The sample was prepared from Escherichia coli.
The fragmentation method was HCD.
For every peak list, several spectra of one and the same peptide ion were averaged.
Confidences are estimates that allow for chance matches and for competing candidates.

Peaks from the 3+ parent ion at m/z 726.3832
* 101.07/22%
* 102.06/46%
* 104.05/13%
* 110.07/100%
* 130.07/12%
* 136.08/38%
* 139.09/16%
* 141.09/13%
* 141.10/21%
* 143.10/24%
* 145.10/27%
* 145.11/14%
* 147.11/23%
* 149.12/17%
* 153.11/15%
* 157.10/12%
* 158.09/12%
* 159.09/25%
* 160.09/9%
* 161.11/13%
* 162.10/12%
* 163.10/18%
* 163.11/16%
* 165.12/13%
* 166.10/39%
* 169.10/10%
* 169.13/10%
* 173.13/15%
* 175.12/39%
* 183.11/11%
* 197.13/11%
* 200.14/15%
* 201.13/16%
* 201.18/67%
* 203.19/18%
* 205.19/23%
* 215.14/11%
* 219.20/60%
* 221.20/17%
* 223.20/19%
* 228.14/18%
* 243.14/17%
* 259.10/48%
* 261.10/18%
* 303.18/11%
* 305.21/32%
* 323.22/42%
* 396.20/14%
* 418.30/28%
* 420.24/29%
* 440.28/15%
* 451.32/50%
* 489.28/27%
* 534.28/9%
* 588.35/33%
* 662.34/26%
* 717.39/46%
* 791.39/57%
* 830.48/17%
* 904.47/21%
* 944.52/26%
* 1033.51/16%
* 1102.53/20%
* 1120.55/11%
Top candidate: [+304.2054]-DNQELESLNIEVSVAGR [very strong, 99%]
Elemental formula: C84[13C]7H153N26[15N]O34 | Calculated mass: 2176.1278 Da | Cleavages seen: 14 of 16 | Order taken from the database: S13-V14, A15-G16
What each peak is: {"imm. Q": 101.07, "imm. E": 102.06, "y1-NH3": 158.09, "y1": 175.12, "int(VAG)": 228.14, "y3": 303.18, "whole tag": 305.21, "b1": 420.24, "y5": 489.28, "b2": 534.28, "y6": 588.35, "b3": 662.34, "y7": 717.39, "b4": 791.39, "y8": 830.48, "b5": 904.47, "y9": 944.52, "b6": 1033.51, "b7-H2O": 1102.53, "b7": 1120.55}